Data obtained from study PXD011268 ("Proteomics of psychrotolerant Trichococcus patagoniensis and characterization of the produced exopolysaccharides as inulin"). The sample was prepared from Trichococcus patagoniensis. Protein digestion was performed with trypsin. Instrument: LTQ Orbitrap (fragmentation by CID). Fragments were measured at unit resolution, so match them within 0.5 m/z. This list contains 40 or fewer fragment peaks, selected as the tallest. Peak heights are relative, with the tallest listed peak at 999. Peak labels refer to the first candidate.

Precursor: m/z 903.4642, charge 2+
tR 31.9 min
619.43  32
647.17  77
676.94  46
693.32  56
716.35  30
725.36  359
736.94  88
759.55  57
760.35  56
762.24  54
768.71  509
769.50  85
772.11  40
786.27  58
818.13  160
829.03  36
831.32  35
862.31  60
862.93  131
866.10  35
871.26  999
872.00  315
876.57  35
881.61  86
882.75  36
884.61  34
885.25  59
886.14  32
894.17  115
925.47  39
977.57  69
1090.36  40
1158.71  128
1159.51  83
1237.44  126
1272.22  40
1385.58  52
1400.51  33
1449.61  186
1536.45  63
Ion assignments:
y10 2+	619.43
y5	647.17
y11 2+	676.94
y12 2+	725.36
y6	762.24
y13 2+	768.71
y14 2+	818.13
parent-H2O 2+	894.17
y9	1090.36
y10	1237.44
b13	1400.51
y12	1449.61
y13	1536.45
Matches:
  GLVSPDM[+15.9949]LTNDIQMKK [firm, 99%]
Calculated mass: 1804.9063 Da | Mass error: +4.2 ppm | Intensity explained: 39% | Cleavages seen: 9 of 15 | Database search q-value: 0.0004